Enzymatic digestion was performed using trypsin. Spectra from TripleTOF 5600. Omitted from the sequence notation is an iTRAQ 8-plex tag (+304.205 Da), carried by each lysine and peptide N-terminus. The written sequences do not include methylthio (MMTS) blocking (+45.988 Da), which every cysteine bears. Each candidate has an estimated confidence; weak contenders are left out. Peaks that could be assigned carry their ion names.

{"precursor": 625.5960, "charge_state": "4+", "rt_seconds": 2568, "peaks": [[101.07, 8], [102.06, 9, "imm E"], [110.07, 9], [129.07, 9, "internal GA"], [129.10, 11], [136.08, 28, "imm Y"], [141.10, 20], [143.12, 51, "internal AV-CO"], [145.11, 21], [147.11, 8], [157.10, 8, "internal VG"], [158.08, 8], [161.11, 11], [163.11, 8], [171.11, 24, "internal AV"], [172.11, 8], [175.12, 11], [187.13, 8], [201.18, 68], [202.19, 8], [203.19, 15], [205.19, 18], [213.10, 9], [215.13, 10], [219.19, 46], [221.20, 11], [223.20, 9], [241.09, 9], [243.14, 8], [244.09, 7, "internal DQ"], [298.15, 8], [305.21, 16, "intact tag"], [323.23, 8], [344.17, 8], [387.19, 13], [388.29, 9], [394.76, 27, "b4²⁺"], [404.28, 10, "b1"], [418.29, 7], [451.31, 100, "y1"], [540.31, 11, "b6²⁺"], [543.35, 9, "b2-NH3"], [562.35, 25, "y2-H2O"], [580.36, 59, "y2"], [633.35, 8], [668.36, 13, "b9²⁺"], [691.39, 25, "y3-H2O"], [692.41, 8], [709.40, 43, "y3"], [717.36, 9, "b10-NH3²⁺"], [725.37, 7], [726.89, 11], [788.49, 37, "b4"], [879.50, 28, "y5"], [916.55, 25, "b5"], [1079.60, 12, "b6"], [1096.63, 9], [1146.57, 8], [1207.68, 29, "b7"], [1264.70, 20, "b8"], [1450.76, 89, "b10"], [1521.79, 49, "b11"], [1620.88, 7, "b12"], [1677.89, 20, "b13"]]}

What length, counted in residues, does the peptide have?
Its length is 17 residues.

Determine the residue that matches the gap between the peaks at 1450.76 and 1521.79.
The difference is 71.03, which corresponds to alanine (A), residue mass 71.04.

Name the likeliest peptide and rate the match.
{"VRIDQYQGADAVGLEEK": "99%"}

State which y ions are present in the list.
y1, y2, y3 and y5.